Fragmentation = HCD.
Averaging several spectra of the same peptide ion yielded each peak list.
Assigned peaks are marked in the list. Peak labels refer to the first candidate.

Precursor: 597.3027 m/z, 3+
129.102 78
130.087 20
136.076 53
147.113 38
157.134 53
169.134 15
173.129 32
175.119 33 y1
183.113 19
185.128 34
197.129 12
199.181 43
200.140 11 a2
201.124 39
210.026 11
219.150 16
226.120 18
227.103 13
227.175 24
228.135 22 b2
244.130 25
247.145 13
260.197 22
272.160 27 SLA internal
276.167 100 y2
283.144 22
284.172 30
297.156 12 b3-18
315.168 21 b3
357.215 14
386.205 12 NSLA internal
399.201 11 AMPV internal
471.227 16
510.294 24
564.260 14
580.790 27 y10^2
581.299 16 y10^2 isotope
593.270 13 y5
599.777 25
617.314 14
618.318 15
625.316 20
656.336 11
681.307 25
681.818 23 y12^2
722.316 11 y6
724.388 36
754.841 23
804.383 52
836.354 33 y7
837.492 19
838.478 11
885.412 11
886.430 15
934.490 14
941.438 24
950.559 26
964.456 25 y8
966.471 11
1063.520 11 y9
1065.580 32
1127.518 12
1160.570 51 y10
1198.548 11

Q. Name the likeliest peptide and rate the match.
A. INSLAMPVKNEVCDTR
Probability: 0.99

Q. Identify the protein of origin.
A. Iron-sulfur cluster assembly protein SufD (sufD, P77689), residues 270 to 285.

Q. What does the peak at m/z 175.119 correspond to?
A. That peak, m/z 175.119, is y1: the last residue (R), charge 1+.

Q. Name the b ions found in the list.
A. b2 and b3.

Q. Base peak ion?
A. m/z 276.167 is assigned as y2, that is, the last 2 residues (TR), charge 1+.